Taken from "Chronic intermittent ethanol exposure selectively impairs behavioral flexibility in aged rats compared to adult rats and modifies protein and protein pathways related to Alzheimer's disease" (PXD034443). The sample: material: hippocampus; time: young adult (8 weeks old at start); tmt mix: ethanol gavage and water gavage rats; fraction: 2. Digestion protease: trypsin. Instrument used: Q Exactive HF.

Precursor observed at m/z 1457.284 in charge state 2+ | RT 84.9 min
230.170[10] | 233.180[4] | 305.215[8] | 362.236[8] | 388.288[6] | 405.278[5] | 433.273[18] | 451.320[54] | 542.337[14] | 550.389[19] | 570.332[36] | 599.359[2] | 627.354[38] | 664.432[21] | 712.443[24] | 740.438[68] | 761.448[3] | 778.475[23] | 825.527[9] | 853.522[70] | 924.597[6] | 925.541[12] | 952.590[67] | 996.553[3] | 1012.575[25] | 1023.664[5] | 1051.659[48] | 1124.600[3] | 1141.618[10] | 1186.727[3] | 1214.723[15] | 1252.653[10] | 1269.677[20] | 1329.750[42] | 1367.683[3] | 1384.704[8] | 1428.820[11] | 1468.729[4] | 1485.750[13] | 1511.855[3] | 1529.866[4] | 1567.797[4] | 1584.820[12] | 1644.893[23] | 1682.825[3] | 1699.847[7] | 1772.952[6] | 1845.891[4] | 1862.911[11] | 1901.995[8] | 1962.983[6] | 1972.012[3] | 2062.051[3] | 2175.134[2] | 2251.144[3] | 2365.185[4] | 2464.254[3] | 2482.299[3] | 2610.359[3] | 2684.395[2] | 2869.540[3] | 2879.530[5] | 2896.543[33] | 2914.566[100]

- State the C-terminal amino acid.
  K (lysine).

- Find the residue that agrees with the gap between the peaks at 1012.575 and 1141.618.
  It works out to 129.043, which fits glutamate (E) (residue mass 129.043).

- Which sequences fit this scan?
  [TMTpro]-GAHGIIVVYDVTDQESFNNVK[TMTpro] (confident)

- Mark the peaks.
  - 853.522: b6+
- 740.438: b5+
- 952.590: b7+
- 451.320: y1+
- 1051.659: b8+
- 1329.750: b10+
- 627.354: b4+
- 570.332: b3+
- 1012.575: y6+
- 712.443: a5+
- 778.475: y4+
- 1644.893: b13+
- 664.432: y3+
- 1269.677: y8+
- 550.389: y2+
- 433.273: b2+
- 1214.723: b9+
- 542.337: a3+
- 1485.750: y10+
- 1584.820: y11+
- 925.541: y5+
- 1428.820: b11+
- 1862.911: y13+
- 1252.653: y8-NH3+
- 1141.618: y7+
- 825.527: a6+
- 305.215: intact tag
- 1901.995: b15+
- 1384.704: y9+
- 362.236: b1+
- 1699.847: y12+
- 1772.952: b14+
- 924.597: a7+
- 1023.664: a8+
- 405.278: a2+
- 1529.866: b12+
- 1468.729: y10-NH3+
- 1567.797: y11-NH3+
- 1845.891: y13-NH3+
- 1186.727: a9+
- 2464.254: y19-NH3+
- 761.448: y4-NH3+
- 1124.600: y7-NH3+
- 1511.855: b12-H2O+
- 1972.012: b16-NH3+
- 1367.683: y9-NH3+
- 1682.825: y12-NH3+
- 599.359: a4+

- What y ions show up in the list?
  y1, y2, y3, y4, y5, y6, y7, y8, y9, y10, y11, y12 and y13.

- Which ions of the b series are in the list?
  b1, b2, b3, b4, b5, b6, b7, b8, b9, b10, b11, b12, b13, b14 and b15.

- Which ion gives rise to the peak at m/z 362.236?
  m/z 362.236 is due to b1+, that is, the first residue (G), charge 1+.

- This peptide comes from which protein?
  Ras-related protein Rab-1A (Rab1A, Q6NYB7), residues 83 to 103 (other genes whose proteins hold it: 1).